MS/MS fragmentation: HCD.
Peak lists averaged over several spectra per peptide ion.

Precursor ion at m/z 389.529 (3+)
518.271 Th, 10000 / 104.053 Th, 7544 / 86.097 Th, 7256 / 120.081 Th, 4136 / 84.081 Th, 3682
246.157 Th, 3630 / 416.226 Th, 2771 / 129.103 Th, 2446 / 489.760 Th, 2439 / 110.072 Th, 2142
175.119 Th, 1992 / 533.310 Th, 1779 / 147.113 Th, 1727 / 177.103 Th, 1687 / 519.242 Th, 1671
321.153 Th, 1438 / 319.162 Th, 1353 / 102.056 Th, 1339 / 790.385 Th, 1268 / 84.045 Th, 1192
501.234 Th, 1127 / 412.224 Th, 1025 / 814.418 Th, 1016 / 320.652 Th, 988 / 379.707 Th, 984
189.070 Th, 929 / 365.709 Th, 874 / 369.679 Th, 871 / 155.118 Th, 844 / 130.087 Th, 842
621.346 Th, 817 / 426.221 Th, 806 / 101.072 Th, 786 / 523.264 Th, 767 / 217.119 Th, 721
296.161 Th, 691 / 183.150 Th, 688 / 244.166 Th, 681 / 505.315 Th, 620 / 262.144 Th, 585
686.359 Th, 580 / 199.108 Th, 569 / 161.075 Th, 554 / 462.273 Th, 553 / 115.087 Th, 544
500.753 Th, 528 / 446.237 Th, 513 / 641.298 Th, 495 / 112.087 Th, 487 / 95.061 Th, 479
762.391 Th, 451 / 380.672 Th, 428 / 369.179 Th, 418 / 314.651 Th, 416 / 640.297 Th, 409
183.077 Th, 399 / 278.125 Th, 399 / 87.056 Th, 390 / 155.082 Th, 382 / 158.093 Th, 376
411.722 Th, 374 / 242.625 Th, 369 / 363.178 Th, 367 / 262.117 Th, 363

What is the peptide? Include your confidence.
- MGFGATRAEAR | 99%

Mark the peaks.
84.05 Imm-E-H2O, 102.06 Imm-E, 104.05 Imm-M, 112.09 Imm-R-NH3, 120.08 Imm-F, 158.09 y1-NH3, 161.08 a2, 175.12 y1, 189.07 b2, 246.16 y2, 262.12 int(GFG), 416.23 y8^2+, 446.24 y4, 489.76 y9^2+, 518.27 y10^2+, 686.36 y6-NH3, 814.42 y8-NH3